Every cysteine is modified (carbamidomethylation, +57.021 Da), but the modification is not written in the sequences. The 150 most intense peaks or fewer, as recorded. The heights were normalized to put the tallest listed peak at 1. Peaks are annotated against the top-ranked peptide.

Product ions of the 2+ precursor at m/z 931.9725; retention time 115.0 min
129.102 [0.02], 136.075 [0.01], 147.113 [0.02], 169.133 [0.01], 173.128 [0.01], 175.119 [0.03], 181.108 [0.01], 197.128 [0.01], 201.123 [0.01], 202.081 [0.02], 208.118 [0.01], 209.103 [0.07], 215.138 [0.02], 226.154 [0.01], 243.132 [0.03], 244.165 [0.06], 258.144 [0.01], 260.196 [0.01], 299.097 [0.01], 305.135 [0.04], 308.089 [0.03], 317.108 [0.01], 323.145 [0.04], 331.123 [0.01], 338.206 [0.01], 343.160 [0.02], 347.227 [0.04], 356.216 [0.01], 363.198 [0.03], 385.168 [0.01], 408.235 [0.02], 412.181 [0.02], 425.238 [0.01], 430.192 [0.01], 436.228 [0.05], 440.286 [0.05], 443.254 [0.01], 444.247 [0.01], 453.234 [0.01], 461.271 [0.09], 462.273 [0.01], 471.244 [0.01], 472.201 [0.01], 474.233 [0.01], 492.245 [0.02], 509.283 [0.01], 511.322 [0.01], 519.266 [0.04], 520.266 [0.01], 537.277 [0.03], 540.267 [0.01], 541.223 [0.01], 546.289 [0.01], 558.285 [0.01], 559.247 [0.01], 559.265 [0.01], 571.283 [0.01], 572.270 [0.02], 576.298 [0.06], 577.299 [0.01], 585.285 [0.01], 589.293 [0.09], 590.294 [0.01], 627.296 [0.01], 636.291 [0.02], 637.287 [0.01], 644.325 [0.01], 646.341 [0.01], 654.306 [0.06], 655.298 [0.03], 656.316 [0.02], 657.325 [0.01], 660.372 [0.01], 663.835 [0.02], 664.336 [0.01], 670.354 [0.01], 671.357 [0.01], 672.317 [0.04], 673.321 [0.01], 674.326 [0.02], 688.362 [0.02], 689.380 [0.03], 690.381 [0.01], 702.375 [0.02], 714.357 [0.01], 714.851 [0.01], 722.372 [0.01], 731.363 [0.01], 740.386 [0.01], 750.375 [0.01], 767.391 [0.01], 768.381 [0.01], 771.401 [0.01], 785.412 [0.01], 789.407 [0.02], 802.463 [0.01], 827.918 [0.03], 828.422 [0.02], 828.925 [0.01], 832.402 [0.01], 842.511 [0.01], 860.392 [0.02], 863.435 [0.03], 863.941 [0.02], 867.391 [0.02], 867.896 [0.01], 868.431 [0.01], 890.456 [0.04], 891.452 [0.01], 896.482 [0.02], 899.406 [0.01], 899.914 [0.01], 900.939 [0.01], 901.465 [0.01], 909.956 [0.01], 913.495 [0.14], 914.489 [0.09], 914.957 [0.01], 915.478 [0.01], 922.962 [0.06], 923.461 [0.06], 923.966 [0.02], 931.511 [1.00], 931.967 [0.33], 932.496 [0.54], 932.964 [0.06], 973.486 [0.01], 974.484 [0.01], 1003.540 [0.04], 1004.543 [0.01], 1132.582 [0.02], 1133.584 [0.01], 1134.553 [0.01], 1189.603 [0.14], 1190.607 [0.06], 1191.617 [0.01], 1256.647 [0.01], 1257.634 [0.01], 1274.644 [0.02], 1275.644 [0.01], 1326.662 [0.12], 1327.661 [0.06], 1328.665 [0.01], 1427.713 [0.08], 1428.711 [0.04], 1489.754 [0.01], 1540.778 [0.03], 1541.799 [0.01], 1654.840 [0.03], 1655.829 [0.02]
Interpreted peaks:
y_1 +R 175.119
y_3 +ST 363.198
y_4 +E 492.245
y_5 +P 589.293
y_6 +L 702.375
y_7 +S 789.407
y_8 +T 890.456
y_9 +I 1003.540
y_10 +E 1132.582
y_11 +G 1189.603
y_12 +H 1326.662
y_12++ 663.835
y_13 +T 1427.713
y_13++ 714.357
y_14 +L 1540.778
y_15 +N 1654.840
y_15++ 827.918
y_16++ +A 863.435
b_2 +HA 209.103
b_3 +N 323.145
b_4 +L 436.228
b_5 +T 537.277
b_7 +HG 731.363
b_8 +E 860.392
b_9 +I 973.486
b_12 +TSL 1274.644
y_4-H2O 474.233
y_5-H2O 571.283
y_5-NH3 572.270
y_7-H2O 771.401
y_10-NH3++ 558.285
b_3-H2O 305.135
b_5-H2O 519.266
b_12-H2O 1256.647
b_12-NH3 1257.634
a_2 181.108
a_4 408.235
a_5 509.283
a_8 832.402
prec-H2O++ 922.962
prec++ 931.967
SL-CO internal 173.128
LT-H2O internal 197.128
SL internal 201.123
LT internal 215.138
EI internal 243.132
b_5-H2O 13C 520.266
y_5 13C 590.294
y_12++ 13C 664.336
y_15++ 13C 828.422
y_15++ 13C2 828.925
y_16++ 13C 863.941
y_8 13C 891.452
prec-H2O++ 13C 923.461
prec-H2O++ 13C2 923.966
b_9 13C 974.484
y_9 13C 1004.543
y_10 13C 1133.584
y_11 13C 1190.607
y_11 13C2 1191.617
b_12 13C 1275.644
y_12 13C 1327.661
y_12 13C2 1328.665
y_13 13C 1428.711
Best hit: HANLTHGEITSLPESTR [0.99]
Mods: none
Formula: C78H127N25O28
Calculated monoisotopic mass: 1861.9282 Da
Mass error: +1.2 ppm
Backbone bonds with an ion: 15 of 16
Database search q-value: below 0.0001
Observed mass: 1861.930 Da
Order not fixed by the main ion series: S15-T16

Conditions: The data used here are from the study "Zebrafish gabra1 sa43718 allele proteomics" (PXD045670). This one is from Danio rerio. Sample conditions: material: whole brain homogenate. Enzymatic digestion was performed using trypsin. The mass spectrometer used for acquisition was Q Exactive.